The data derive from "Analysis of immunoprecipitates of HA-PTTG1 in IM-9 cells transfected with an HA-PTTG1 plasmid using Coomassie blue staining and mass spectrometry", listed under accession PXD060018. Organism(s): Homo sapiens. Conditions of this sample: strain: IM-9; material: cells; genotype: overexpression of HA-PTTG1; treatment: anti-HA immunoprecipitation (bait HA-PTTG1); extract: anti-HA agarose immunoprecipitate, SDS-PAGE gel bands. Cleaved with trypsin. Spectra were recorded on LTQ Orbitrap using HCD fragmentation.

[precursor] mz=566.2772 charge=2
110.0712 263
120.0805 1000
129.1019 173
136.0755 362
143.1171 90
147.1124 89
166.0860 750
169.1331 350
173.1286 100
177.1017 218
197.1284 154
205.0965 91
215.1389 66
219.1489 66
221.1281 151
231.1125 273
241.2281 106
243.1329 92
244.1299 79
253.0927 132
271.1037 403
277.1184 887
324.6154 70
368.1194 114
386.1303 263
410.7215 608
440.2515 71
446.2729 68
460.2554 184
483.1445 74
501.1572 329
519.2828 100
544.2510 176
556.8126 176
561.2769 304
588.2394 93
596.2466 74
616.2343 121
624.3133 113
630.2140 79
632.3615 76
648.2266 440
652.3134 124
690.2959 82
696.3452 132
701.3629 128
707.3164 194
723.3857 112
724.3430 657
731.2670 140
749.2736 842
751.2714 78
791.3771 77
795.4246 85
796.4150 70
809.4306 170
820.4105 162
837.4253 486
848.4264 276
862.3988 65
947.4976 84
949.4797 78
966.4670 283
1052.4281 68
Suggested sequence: KGNFNYIEF
Posterior probability: 0.98
Modified residues: none | Calculated monoisotopic mass: 1130.5397 Da | Matched intensity: 39% | Bonds covered: 4 of 8 | Measured neutral mass: 1130.540 Da
Annotation: 120.08 is Imm-F; 136.08 is Imm-Y; 166.09 is y1+; 277.12 is y2-H2O+; 544.25 is b5-NH3+; 561.28 is b5+; 696.35 is a6+; 707.32 is b6-NH3+; 724.34 is b6+; 809.43 is a7+; 837.43 is b7+; 966.47 is b8+